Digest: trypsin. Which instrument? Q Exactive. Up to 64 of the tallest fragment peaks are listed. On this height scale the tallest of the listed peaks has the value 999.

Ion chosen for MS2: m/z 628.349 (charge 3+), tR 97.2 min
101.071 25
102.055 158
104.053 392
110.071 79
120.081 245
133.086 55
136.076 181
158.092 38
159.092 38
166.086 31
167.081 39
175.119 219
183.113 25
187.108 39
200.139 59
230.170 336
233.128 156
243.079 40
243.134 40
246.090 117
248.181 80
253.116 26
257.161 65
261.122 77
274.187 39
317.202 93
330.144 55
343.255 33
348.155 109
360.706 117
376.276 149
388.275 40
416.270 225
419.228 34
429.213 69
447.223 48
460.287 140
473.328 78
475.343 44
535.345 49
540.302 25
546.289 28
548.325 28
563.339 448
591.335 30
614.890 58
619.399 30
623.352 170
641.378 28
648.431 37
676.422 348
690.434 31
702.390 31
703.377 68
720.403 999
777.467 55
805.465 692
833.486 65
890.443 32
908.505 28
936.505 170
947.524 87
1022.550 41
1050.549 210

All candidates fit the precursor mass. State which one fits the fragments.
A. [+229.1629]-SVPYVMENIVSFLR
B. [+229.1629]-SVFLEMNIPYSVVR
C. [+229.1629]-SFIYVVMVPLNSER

Candidate B. Count of matched b and y ions: 3 for A, 15 for B and 2 for C.

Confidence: 0.99
Ion assignments: 102.055: imm. E; 104.053: imm. M; 120.081: imm. F; 136.076: imm. Y; 158.092: y1-NH3; 175.119: y1; 187.108: internal SV; 230.170: whole tag; 233.128: internal PY-CO; 243.134: internal LE; 246.090: internal MN; 257.161: y2-NH3; 261.122: internal PY; 274.187: y2; 317.202: b1; 330.144: internal PYS-H2O; 348.155: internal PYS; 360.706: y6++; 388.275: a2; 416.270: b2; 447.223: internal PYSV; 460.287: y4; 535.345: a3; 546.289: internal PYSVV; 563.339: b3; 623.352: y5; 648.431: a4; 676.422: b4; 702.390: y6-H2O; 703.377: y6-NH3; 720.403: y6; 777.467: a5; 805.465: b5; 833.486: y7; 908.505: a6; 936.505: b6; 947.524: y8; 1022.550: a7; 1050.549: b7